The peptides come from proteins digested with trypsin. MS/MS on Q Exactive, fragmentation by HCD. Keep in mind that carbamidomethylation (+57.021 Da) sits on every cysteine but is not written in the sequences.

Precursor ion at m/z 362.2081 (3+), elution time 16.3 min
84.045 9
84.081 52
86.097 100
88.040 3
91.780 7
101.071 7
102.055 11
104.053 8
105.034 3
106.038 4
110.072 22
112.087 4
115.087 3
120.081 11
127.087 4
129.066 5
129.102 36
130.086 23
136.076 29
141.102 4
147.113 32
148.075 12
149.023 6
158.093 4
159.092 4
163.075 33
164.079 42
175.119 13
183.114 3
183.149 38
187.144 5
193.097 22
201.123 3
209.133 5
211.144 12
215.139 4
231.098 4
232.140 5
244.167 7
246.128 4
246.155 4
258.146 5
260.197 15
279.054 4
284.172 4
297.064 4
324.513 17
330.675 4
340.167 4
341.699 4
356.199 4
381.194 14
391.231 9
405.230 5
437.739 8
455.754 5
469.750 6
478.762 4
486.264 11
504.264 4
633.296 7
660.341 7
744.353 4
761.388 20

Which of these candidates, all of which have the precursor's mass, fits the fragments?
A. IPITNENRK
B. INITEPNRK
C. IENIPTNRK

Answer: A

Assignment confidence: high
What each peak is: 147.113 y1, 209.133 y3++, 660.341 y5, 330.675 y5++, 761.388 y6, 381.194 y6++, 437.739 y7++, 486.264 y8++, 324.513 y8+++, 211.144 b2, 469.750 b8++, 129.102 y1-H2O, 130.086 y1-NH3, 744.353 y6-NH3, 183.149 a2, 356.199 p-H2O+++, 84.045 E-H2O immonium, 84.081 K-NH3 immonium, 86.097 L/I immonium, 102.055 E immonium, 112.087 R-NH3 immonium